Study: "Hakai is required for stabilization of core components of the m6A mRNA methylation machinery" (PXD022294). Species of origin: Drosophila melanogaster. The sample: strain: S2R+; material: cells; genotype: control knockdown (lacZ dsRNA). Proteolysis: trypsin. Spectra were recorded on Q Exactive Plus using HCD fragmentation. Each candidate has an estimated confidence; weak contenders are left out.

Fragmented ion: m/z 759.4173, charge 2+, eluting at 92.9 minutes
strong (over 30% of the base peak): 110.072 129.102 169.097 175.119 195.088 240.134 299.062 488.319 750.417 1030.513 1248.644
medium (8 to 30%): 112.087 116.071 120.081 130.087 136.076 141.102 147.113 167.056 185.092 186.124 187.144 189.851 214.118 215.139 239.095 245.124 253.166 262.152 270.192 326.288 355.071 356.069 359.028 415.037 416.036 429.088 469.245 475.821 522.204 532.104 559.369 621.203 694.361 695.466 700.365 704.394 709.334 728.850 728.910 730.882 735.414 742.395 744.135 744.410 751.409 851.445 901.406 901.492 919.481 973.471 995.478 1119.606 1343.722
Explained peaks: 175.119 y1; 262.152 y2; 488.319 y4; 704.394 y6; 919.481 y8; 1119.606 y10; 1248.644 y11; 270.192 b2; 1030.513 b9; 1343.722 b12; 245.124 y2-NH3; 694.361 y12-NH3^2; 253.166 b2-NH3; 469.245 b4-NH3; 750.417 p-H2O^2; 112.087 imm. R-NH3
Candidate peptides:
- LRESLSQSELISR (confidence 0.99)
Molecular formula: C63H112N20O23
Intensity explained: 32%
Bond coverage: 7 of 12
Protein: Diphthine--ammonia ligase (Dph6, Q8MRI4)
Position in protein: 299-311
Organism: Drosophila melanogaster